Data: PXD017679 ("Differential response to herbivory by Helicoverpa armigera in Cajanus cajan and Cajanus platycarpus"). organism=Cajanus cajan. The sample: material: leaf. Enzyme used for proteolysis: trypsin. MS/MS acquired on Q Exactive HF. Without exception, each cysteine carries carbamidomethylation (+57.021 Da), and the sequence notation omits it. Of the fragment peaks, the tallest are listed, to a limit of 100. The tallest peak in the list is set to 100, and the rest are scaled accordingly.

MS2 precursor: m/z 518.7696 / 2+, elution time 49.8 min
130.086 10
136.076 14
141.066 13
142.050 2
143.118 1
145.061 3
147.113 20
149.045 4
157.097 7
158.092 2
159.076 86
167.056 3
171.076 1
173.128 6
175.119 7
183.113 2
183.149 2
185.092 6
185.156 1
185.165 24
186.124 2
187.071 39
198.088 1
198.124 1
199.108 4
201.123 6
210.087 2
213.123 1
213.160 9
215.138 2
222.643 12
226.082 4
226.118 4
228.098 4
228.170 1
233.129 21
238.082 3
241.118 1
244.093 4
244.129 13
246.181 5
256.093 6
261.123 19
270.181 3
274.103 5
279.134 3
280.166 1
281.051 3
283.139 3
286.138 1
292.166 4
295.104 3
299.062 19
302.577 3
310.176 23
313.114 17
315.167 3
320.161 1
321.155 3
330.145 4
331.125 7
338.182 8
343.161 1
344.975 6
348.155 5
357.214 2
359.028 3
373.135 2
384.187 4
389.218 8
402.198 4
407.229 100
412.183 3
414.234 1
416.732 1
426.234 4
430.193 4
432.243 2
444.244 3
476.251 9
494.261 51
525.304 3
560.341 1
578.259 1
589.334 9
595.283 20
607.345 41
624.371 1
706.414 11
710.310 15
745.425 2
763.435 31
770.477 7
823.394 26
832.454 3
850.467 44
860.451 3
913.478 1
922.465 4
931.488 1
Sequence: DASGVLSPYK
Conf.: 99%
Modifications: none | Elemental formula: C46H73N11O16 | Monoisotopic mass: 1035.5237 Da | Precursor error: +0.9 ppm | Intensity explained: 74% | Backbone bonds with an ion: 8 of 9 | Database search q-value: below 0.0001 | From protein: mannitol dehydrogenase (KK1_041887, A0A151R322) | Location: 17-26 | Organism: Cajanus cajan | Measured neutral mass: 1035.525 Da | Order taken from the database: D1-A2
Labelled peaks: 130.086 y1-17, 136.076 immonium Y, 145.061 int. SG, 147.113 y1, 157.097 int. GV, 159.076 a2, 173.128 int. LS-28, 183.113 int. LS-18, 185.092 int. SP, 185.165 int. VL-28, 187.071 b2, 201.123 int. LS, 213.160 int. VL, 226.118 int. SGV-18, 233.129 int. PY-28, 244.129 int. SGV, 256.093 b3-18, 261.123 int. PY, 270.181 int. GVL, 274.103 b3, 292.166 y2-18, 310.176 y2, 313.114 b4-18, 315.167 int. ASGV, 330.145 int. SPY-18, 331.125 b4, 348.155 int. SPY, 357.214 int. SGVL, 389.218 y3-18, 402.198 a5, 407.229 y3, 412.183 b5-18, 416.732 y8-18(2+), 430.193 b5, 476.251 y4-18, 494.261 y4, 589.334 y5-18, 607.345 y5, 706.414 y6, 745.425 y7-18, 763.435 y7, 832.454 y8-18, 850.467 y8